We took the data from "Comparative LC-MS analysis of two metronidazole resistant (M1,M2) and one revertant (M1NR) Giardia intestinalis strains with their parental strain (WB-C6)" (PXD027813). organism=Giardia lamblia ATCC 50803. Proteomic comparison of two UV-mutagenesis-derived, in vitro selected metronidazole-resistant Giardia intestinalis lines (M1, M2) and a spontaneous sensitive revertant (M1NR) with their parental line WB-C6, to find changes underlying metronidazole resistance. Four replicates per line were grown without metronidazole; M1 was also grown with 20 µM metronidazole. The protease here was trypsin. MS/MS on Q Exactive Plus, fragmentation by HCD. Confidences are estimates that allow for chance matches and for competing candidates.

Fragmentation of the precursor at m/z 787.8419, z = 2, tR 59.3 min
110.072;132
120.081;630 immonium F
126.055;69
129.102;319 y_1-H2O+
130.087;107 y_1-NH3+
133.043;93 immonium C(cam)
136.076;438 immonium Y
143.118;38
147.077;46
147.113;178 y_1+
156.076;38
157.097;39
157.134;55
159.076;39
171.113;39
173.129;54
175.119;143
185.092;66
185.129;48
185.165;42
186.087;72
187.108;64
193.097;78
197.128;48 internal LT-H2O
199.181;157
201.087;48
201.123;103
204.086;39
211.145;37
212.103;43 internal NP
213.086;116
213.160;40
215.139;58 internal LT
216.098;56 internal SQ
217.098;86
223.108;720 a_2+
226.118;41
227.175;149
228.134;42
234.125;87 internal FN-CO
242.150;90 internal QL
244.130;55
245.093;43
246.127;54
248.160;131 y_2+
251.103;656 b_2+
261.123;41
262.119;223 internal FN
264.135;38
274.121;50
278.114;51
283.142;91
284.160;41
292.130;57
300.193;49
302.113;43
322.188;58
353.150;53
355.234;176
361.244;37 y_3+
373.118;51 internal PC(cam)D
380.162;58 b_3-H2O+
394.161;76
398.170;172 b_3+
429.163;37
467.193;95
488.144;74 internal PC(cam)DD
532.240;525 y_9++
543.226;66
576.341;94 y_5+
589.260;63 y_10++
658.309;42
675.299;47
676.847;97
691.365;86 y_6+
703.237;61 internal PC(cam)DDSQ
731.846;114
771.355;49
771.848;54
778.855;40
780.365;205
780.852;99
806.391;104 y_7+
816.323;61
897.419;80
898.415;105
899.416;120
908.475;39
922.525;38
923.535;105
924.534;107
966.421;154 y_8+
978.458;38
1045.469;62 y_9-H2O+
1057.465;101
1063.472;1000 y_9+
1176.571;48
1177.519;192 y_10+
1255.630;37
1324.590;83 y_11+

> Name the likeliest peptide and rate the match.
SYFNPC(cam)DDSQLTK
Confidence in the match: 99%

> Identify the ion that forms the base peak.
Identity of m/z 1063.472: y_9+ - the last 9 residues (PCDDSQLTK), charge 1+.

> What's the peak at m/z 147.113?
The signal at m/z 147.113 is annotated y_1+: the last residue (K), charge 1+.

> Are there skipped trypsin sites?
No missed sites.